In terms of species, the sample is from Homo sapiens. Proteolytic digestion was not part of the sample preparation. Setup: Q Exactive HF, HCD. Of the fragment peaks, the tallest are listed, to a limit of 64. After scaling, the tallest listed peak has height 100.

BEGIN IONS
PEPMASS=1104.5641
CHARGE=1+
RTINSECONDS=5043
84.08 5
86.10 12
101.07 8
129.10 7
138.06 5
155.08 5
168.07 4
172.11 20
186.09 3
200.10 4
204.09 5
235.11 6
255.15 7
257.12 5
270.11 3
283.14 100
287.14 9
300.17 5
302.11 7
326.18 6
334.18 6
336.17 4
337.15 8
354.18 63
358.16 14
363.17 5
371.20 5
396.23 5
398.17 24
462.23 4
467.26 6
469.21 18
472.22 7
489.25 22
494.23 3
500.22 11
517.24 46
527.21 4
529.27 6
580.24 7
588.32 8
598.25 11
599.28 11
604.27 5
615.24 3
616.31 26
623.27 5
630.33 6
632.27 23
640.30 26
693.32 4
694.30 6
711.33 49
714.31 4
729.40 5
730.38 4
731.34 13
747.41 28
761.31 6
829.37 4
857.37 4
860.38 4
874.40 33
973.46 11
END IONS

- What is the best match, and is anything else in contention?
  IEDPGQAYVL
Probability correct: 0.99

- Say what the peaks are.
  747.41 → y7
358.16 → b3 +IED
640.30 → b6 +PGQ
711.33 → b7 +A
874.40 → b8 +Y
973.46 → b9 +V
730.38 → y7-NH3
494.23 → b5-H2O
623.27 → b6-NH3
693.32 → b7-H2O
694.30 → b7-NH3
857.37 → b8-NH3
257.12 → GQA internal
270.11 → DPG internal
283.14 → PGQ internal
334.18 → AYV internal
354.18 → PGQA internal
363.17 → QAY internal
398.17 → DPGQ internal
462.23 → QAYV internal
517.24 → PGQAY internal
616.31 → PGQAYV internal
86.10 → L/I immonium
101.07 → Q immonium

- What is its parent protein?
  Tyrosine-protein phosphatase non-receptor type 13 (PTPN13, Q12923), residues 1046 to 1055.

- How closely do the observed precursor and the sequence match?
  By calculation the m/z is 1104.5572, which means an error of +6.3 ppm.

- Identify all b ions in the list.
  b3, b6, b7, b8 and b9.